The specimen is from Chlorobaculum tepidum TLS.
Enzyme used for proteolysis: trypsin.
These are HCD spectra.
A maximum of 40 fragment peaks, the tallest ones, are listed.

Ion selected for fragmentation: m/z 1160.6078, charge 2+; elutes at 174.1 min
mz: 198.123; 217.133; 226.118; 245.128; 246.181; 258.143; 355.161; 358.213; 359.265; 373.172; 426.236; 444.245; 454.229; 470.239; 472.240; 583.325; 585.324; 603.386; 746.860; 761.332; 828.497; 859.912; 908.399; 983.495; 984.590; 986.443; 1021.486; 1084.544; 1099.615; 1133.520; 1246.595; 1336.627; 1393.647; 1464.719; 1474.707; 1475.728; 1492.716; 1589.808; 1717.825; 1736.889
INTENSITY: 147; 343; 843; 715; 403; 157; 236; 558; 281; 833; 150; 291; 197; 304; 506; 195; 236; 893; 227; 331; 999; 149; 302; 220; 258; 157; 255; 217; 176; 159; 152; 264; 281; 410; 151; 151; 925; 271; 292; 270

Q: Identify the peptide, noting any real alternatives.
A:
1. SGIDVIFGGHTHDGVPQPFIVK (almost certain, 99%)

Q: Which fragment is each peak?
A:
246.181 y2
359.265 y3
603.386 y5
828.497 y7
984.590 y9
1099.615 y10
258.143 b3
373.172 b4
472.240 b5
585.324 b6
983.495 b10
1084.544 b11
1336.627 b13
1393.647 b14
1492.716 b15
746.860 b15^2
1717.825 b17
355.161 b4-H2O
454.229 b5-H2O
1474.707 b15-H2O
444.245 a5
1464.719 a15
198.123 int. PQ-CO
217.133 int. PF-CO
226.118 int. PQ
245.128 int. PF
358.213 int. PFI
470.239 int. PQPF
583.325 int. PQPFI

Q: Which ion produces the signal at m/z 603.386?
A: It is y5 at m/z 603.386: the last 5 residues (PFIVK), charge 1+.

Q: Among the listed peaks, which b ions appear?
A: b3, b4, b5, b6, b10, b11, b13, b14, b15 and b17.